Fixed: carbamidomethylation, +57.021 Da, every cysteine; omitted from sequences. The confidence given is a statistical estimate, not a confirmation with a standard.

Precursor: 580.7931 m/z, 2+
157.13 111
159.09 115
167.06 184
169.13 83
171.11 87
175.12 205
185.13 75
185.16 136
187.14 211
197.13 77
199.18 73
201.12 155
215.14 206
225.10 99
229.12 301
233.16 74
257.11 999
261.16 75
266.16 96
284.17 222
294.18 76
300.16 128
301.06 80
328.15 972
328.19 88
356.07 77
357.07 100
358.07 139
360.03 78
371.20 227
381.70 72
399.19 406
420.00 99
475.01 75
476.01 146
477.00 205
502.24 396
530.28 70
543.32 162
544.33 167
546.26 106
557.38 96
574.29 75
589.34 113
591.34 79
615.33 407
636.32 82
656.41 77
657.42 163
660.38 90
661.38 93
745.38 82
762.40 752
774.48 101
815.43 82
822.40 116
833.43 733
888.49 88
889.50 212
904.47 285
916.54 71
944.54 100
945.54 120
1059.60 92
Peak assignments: 257.11 -> b2; 328.15 -> b3; 762.40 -> y6; 833.43 -> y7; 615.33 -> y5; 399.19 -> b4; 502.24 -> y4; 229.12 -> a2; 904.47 -> y8; 371.20 -> y3; 284.17 -> y2; 300.16 -> a3; 157.13 -> internal-LA-CO; 546.26 -> b5; 225.10 -> internal-SH; 266.16 -> y2-H2O; 815.43 -> y7-H2O; 261.16 -> internal-FI; 185.13 -> internal-LA; 233.16 -> internal-FI-CO; 381.70 -> y6++
Call: [Formyl]-DLAAFIMSHK
How sure: 0.90
Other possibilities: none
Mods: formylation on the N-terminus
Chemical formula: C52H81N13O15S
Calculated mass: 1159.5696 Da
Explained intensity: 57%
Cleavages seen: 7 of 9
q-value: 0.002
Source protein: Cytochrome c552 (cycB1, O66981)
Residues: 157-166
Protein's organism: Aquifex aeolicus
Neutral mass: 1159.572 Da
Order not shown by the fragments: D1-L2, H9-K10

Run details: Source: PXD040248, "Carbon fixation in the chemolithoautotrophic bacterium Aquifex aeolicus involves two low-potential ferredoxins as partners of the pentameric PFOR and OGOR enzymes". Species: Aquifex aeolicus. Shotgun proteomic profiling of the chemolithoautotrophic hyperthermophile Aquifex aeolicus grown on hydrogen, thiosulfate and CO2, to check which carbon fixation enzymes (reverse TCA cycle, putative Wood-Ljungdahl-like pathway) are produced. These two runs are duplicate total-protein extracts prepared with the S-Trap method; there is no experimental contrast. Sample conditions: strain: VF5; material: cells; medium: SME mineral medium with thiosulfate under H2/CO2; time: late exponential phase; extract: total protein extract (5% SDS), S-Trap digestion. Cleaved with trypsin. Instrument = Q Exactive; fragmentation = HCD.